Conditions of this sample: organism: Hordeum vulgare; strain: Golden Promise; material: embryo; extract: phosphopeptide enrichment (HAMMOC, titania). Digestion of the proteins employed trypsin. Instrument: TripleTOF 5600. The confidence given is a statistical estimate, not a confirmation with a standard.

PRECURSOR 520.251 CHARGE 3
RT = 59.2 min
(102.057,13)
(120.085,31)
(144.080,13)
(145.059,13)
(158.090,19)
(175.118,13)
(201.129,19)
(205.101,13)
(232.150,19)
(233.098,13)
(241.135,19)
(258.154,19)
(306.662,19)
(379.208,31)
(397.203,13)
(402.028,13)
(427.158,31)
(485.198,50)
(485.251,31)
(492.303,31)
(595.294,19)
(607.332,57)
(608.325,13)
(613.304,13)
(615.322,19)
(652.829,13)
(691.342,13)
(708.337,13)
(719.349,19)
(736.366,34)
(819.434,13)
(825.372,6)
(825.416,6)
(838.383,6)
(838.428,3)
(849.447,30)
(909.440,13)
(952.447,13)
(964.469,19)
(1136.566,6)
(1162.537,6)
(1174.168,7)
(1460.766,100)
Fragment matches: [(607.33, "y5"), (736.37, "y6"), (379.21, "y3"), (849.45, "y7"), (158.09, "y1-NH3"), (258.15, "b2"), (306.66, "b5-H3PO4(2+)"), (615.32, "b10-H3PO4(2+)"), (719.35, "y6-NH3"), (964.47, "y8"), (175.12, "y1"), (1162.54, "b9-H2O")]
Suggested sequence: TRT[Phospho]RDLEDLFGR
Chance of being right: 0.60
Runners-up: T[Phospho]RTRDLEDLFGR - 0.35
Too few site-determining ions to place the modification firmly.